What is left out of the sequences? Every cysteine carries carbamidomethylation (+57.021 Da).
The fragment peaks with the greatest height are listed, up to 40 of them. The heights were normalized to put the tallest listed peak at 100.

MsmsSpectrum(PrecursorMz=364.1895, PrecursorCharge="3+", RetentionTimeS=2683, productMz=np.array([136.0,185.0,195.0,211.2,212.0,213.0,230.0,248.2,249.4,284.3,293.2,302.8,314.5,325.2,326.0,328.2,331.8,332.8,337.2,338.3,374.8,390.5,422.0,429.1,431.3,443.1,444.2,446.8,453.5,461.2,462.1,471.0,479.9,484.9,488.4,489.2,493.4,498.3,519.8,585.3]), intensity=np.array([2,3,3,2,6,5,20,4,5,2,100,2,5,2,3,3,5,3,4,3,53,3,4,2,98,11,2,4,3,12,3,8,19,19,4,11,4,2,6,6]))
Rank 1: DNLYSHITK
How sure: almost certain
Next best: none found
Elemental formula: C48H75N13O16
Monoisotopic mass: 1089.5455 Da
Precursor error: +1.1 ppm
Backbone bonds with an ion: 5 of 8
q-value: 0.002
Protein: ATPase dynein-related AAA domain-containing protein (mhp696, Q5ZZL2)
Protein's organism: Mesomycoplasma hyopneumoniae
Residues the ladder does not order: D1-N2, H6-I7, T8-K9
Interpreted peaks: 136.0 [imm. Y], 230.0 [b2], 248.2 [y2], 293.2 [y5 2+], 374.8 [y6 2+], 431.3 [y7 2+], 489.2 [b4-NH3], 498.3 [y4], 585.3 [y5]

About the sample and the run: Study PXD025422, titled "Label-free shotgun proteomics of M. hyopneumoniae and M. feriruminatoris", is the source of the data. The study's record names Mesomycoplasma hyopneumoniae 232 and Mycoplasma feriruminatoris. Recorded for this sample: strain: 232; material: cells; medium: Hayflick medium without glucose with 0.5% sodium pyruvate; time: 48 h growth. Peptides were produced with trypsin as the protease. Note that the data were acquired on LTQ Orbitrap Velos with CID fragmentation. Fragment masses are of low resolution, good to about 0.5 m/z.